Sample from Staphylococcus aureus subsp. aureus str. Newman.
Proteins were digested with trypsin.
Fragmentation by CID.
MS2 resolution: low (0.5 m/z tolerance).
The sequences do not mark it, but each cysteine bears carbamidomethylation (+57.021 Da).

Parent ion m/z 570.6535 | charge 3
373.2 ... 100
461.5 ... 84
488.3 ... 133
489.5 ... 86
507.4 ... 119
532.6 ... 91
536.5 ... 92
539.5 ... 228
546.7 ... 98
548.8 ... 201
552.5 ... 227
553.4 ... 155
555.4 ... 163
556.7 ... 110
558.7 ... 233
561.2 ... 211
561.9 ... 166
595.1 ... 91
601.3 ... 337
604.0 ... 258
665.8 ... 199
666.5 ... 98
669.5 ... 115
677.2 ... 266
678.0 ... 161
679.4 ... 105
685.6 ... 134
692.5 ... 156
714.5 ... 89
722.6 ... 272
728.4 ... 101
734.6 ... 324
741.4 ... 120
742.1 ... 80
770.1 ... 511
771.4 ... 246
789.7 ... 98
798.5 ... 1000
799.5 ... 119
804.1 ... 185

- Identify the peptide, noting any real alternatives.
  EKLNIVNQGLLDPEK - 99%

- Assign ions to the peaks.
  y5: 601.3
y7: 771.4
b10^2: 555.4
y4: 488.3
y9^2: 507.4
b12^2 or a6: 669.5
y10^2: 556.7
b6-H2O: 679.4
y3: 373.2
y6: 714.5

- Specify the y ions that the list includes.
  y3, y4, y5, y6, y7, y9 and y10.

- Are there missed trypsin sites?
  n = 1; after K2.

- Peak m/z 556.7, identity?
  m/z 556.7: y10^2, the last 10 residues (VNQGLLDPEK), charge 2+.

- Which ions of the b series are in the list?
  b10.